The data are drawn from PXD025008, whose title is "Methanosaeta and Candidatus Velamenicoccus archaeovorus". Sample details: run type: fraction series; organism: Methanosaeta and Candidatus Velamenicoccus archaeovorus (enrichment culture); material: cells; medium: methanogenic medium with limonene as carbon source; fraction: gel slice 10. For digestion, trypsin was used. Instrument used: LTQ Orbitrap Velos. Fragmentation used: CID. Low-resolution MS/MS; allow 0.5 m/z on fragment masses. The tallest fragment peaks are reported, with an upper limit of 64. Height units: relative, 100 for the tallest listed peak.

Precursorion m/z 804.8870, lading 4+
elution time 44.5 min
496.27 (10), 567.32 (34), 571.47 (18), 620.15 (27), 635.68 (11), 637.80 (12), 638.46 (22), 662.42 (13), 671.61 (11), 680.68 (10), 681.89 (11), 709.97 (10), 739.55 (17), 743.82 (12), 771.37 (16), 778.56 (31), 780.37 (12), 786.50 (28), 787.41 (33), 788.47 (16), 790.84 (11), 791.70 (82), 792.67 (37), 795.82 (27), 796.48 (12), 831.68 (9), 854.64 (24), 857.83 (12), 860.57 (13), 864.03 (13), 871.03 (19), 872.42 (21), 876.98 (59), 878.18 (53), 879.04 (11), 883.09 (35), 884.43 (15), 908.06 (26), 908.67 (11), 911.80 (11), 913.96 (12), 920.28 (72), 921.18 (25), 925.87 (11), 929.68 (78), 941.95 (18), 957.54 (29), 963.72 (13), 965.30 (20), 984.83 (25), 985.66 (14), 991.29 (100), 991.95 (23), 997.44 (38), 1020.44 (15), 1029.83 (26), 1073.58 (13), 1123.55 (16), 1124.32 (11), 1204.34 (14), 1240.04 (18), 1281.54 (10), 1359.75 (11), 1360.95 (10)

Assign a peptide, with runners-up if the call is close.
VQTLEGPVM[+15.9949]TSEAPVSFEKESSGATAATM[+15.9949]TK
Estimated confidence: 99%
Other contenders: none found

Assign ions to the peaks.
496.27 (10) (y4), 567.32 (34) (y5), 571.47 (18) (?), 620.15 (27) (?), 635.68 (11) (?), 637.80 (12) (?), 638.46 (22) (y6), 662.42 (13) (?), 671.61 (11) (?), 680.68 (10) (?), 681.89 (11) (?), 709.97 (10) (?), 739.55 (17) (y7), 743.82 (12) (?), 771.37 (16) (?), 778.56 (31) (b15 2+), 780.37 (12) (?), 786.50 (28) (?), 787.41 (33) (?), 788.47 (16) (?), 790.84 (11) (?), 791.70 (82) (?), 792.67 (37) (?), 795.82 (27) (?), 796.48 (12) (?), 831.68 (9) (y16 2+ or y24 3+), 854.64 (24) (?), 857.83 (12) (?), 860.57 (13) (?), 864.03 (13) (y25 3+), 871.03 (19) (?), 872.42 (21) (?), 876.98 (59) (?), 878.18 (53) (?), 879.04 (11) (?), 883.09 (35) (y26 3+), 884.43 (15) (?), 908.06 (26) (?), 908.67 (11) (?), 911.80 (11) (?), 913.96 (12) (?), 920.28 (72) (?), 921.18 (25) (?), 925.87 (11) (?), 929.68 (78) (y18 2+), 941.95 (18) (?), 957.54 (29) (?), 963.72 (13) (y28 3+), 965.30 (20) (y19 2+), 984.83 (25) (?), 985.66 (14) (?), 991.29 (100) (?), 991.95 (23) (?), 997.44 (38) (y29 3+), 1020.44 (15) (?), 1029.83 (26) (y20 2+), 1073.58 (13) (?), 1123.55 (16) (?), 1124.32 (11) (?), 1204.34 (14) (b23 2+), 1240.04 (18) (?), 1281.54 (10) (?), 1359.75 (11) (b13), 1360.95 (10) (?)

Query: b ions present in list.
b13, b15 and b23.

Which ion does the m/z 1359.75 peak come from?
The identity of the m/z 1359.75 peak is b13: the first 13 residues (VQTLEGPVMTSEA), charge 1+.

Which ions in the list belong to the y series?
y4, y5, y6, y7, y18, y19, y20, y25, y26, y28 and y29.